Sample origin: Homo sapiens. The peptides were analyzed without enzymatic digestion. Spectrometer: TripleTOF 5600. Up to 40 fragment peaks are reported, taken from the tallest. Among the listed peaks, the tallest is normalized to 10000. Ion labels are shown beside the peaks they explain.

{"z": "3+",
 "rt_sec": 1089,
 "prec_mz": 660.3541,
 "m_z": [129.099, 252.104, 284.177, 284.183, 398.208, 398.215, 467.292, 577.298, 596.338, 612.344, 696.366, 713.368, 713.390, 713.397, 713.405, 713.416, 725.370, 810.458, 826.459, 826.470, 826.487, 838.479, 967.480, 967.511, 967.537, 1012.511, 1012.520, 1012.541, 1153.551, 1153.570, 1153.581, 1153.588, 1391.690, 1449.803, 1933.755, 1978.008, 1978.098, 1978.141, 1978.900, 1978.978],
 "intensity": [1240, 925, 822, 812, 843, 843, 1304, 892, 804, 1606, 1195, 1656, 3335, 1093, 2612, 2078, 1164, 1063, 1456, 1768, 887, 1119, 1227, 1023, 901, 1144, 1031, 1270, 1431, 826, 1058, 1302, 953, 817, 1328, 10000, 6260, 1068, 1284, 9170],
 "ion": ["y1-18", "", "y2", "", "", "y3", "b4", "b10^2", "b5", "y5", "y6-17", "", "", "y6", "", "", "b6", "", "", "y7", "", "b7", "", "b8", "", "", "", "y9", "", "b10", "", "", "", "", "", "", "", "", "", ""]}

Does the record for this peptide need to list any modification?
Yes. The peptide carries the following: cyclisation to pyroglutamate on the N-terminus.

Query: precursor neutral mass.
The neutral mass is 1978.040 Da, from (m/z − 1.00728) × 3.

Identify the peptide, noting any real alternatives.
[-17.0265]-QKKVEELEGEITTLNHK [very high]

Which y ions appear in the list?
y2, y3, y5, y6, y7 and y9.

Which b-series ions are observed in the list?
b4, b5, b6, b7, b8 and b10.